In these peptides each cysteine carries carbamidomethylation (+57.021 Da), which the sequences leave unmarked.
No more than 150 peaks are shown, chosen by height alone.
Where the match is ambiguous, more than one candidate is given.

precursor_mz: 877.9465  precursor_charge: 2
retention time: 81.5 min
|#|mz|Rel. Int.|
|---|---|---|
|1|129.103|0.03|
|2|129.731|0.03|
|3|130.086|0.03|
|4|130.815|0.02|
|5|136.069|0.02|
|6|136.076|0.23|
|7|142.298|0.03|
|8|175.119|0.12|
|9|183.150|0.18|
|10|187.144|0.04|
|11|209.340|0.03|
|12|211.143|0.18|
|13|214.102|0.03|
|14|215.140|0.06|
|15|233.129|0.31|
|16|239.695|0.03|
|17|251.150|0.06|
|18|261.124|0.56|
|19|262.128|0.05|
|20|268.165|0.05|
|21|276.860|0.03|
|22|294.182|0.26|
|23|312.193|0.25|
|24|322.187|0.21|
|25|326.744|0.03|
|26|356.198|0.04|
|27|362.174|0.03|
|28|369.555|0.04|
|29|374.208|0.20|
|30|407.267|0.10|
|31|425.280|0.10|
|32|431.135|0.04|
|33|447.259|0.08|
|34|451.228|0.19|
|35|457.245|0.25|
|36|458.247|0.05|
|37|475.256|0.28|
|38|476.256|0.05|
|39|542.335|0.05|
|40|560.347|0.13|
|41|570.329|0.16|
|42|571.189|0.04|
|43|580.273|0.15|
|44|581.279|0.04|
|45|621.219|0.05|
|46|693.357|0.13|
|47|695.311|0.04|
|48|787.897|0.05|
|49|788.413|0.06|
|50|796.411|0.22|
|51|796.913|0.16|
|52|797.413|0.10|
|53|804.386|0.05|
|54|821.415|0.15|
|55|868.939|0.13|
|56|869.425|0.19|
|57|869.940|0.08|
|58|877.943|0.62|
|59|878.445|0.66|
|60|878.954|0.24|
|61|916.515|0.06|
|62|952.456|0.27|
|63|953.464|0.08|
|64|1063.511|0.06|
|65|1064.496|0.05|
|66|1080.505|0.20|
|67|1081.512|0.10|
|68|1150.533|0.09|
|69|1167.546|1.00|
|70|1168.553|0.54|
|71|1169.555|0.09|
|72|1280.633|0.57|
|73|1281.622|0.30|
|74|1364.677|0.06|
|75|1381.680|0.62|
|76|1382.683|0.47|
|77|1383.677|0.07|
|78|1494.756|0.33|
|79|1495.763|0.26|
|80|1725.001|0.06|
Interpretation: YPLTISQMQIEEFR [confident]
Molecular formula: C79H123N19O24S
Monoisotopic mass: 1753.8709 Da
Bond coverage: 13 of 13
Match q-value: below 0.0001
Source protein: Carbonic anhydrase-related protein (Ca8, P28651)
Residues whose order the peaks leave open: none
Interpreted peaks: 136.076 imm. Y | 175.119 y1 | 183.150 internal PL-CO | 187.144 internal LT-CO | 211.143 internal PL | 215.140 internal LT | 233.129 a2 | 261.124 b2 | 262.128 b2+i | 294.182 internal PLT-H2O | 312.193 internal PLT | 322.187 y2 | 356.198 b3-H2O | 374.208 b3 | 447.259 a4 | 451.228 y3 | 457.245 b4-H2O | 458.247 b4-H2O+i | 475.256 b4 | 476.256 b4+i | 570.329 b5-H2O | 580.273 y4 | 581.279 y4+i | 693.357 y5 | 787.897 y13-NH3²⁺ | 796.411 y13²⁺ | 796.913 y13²⁺+i | 797.413 y13²⁺+2i | 804.386 y6-NH3 | 821.415 y6 | 868.939 precursor-H2O²⁺ | 869.425 precursor-NH3²⁺ | 877.943 precursor²⁺ | 878.445 precursor²⁺+i | 878.954 precursor²⁺+2i | 952.456 y7 | 953.464 y7+i | 1080.505 y8 | 1081.512 y8+i | 1167.546 y9 | 1168.553 y9+i | 1169.555 y9+2i | 1280.633 y10 | 1381.680 y11 | 1382.683 y11+i | 1383.677 y11+2i | 1494.756 y12 | 1495.763 y12+i

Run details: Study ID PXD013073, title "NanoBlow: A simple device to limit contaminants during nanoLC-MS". Organism: Mus musculus. The sample: material: brain tryptic digest; dose: 100 ng peptide injected. Enzyme: trypsin. Spectra were recorded on Q Exactive using HCD fragmentation.